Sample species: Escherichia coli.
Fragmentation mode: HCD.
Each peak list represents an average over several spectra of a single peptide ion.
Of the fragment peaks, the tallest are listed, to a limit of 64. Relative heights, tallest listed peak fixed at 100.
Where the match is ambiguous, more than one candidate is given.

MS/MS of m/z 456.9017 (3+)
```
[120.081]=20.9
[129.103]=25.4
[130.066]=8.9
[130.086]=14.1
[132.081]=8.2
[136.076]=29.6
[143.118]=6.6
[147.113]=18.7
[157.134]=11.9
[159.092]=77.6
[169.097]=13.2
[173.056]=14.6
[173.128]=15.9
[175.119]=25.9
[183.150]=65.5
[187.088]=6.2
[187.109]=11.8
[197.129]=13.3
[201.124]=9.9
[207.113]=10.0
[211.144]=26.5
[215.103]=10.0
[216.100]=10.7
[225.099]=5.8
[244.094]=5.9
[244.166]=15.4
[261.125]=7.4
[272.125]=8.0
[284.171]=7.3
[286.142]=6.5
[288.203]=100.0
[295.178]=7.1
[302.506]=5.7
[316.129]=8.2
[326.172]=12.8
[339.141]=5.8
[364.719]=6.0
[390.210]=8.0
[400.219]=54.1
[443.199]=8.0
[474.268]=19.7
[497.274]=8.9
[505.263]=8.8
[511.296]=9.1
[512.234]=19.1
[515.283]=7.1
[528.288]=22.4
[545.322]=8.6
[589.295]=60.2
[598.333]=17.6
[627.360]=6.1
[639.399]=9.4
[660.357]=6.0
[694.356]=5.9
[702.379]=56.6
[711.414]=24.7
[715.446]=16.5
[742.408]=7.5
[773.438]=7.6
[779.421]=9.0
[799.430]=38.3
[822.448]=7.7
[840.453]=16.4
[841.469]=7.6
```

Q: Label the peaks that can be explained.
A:
| m/z | ion |
|---|---|
| 147.113 | y1 |
| 511.296 | y4 |
| 598.333 | y5 |
| 711.414 | y6 |
| 840.453 | y7 |
| 215.103 | b2 |
| 272.125 | b3 |
| 129.103 | y1-H2O |
| 130.086 | y1-NH3 |
| 822.448 | y7-H2O |
| 505.263 | y8-NH3++ |
| 187.109 | a2 |
| 159.092 | Imm-W |
| 841.469 | y7 13C |

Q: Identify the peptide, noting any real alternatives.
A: VDGAWELSHNLK (confidence 0.99)

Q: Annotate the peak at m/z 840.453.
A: It is y7 at m/z 840.453: the last 7 residues (ELSHNLK), charge 1+.

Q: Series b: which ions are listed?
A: b2 and b3.

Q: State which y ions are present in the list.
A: y1, y4, y5, y6 and y7.